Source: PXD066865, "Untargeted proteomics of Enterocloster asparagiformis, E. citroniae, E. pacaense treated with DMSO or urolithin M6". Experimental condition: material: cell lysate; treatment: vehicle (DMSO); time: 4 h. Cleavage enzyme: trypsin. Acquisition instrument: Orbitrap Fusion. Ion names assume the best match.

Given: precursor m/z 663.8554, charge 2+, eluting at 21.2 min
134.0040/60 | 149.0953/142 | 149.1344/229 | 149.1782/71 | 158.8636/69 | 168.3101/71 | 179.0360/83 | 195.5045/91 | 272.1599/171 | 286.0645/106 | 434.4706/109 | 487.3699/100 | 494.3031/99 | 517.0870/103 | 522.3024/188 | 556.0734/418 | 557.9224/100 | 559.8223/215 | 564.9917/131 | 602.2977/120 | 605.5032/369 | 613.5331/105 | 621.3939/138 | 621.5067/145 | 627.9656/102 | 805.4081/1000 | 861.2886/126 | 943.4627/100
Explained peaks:
  805.4081 y7
  272.1599 b3
  522.3024 b5
Possible peptides:
  TAVLHPASHTHR | 60%